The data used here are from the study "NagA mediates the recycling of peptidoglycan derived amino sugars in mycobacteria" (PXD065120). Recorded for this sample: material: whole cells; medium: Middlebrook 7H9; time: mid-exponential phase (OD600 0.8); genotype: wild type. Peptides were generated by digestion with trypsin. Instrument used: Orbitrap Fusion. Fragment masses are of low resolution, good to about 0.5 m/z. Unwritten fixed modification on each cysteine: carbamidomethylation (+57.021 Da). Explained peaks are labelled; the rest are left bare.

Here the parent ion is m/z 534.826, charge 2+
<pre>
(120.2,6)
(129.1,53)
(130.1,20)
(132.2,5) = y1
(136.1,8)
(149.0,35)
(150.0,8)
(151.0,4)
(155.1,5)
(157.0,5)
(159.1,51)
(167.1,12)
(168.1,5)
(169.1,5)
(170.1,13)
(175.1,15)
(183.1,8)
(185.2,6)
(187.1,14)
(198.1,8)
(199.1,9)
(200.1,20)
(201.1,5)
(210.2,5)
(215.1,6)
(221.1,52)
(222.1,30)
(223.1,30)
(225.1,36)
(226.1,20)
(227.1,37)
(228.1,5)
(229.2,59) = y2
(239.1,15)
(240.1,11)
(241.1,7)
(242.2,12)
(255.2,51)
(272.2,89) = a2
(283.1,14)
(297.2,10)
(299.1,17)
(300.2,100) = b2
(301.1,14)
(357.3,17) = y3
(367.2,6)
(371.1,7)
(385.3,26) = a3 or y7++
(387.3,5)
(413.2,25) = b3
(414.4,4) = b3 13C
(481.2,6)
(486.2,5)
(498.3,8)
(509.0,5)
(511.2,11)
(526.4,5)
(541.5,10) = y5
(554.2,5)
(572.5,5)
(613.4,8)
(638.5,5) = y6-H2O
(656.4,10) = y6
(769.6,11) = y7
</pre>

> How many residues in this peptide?
9 amino acid residues.

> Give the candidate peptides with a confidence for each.
WLIDAIKPI (99%)

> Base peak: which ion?
At m/z 300.2 the ion is b2, which denotes the first 2 residues (WL), charge 1+.

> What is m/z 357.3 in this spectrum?
The ion observed at m/z 357.3 is y3. It represents the last 3 residues (KPI), charge 1+.

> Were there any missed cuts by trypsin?
No.